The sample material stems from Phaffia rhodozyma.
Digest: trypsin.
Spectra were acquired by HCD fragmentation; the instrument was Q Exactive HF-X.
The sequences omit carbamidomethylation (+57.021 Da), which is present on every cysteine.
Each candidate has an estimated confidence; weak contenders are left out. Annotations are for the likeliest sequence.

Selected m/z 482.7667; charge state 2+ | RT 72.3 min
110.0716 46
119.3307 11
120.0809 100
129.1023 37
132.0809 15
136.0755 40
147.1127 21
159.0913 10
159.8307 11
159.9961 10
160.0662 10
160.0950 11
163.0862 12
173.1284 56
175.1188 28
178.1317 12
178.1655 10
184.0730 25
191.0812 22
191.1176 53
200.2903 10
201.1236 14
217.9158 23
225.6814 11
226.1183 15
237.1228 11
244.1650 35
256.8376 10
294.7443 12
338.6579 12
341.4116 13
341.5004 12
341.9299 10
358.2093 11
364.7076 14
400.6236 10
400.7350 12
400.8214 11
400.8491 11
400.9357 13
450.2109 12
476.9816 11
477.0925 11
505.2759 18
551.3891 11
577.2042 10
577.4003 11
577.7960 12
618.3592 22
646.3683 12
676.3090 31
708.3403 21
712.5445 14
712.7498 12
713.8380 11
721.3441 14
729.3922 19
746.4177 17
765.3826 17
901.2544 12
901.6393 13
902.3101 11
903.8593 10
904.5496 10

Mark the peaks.
120.0809: Imm-F, 129.1023: y1-H2O+, 147.1127: y1+, 191.1176: a2+, 244.1650: y2+, 358.2093: y3+, 505.2759: y4+, 618.3592: y5+, 729.3922: y6-NH3+, 746.4177: y6+

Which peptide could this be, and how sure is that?
AFQLFNPK (very strong)

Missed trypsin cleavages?
There are none.

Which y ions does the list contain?
y1, y2, y3, y4, y5 and y6.

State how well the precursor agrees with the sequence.
The m/z should be 482.7662 in theory, so the error is +1.1 ppm.

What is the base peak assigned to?
m/z 120.0809 is due to Imm-F, that is, the immonium ion of phenylalanine.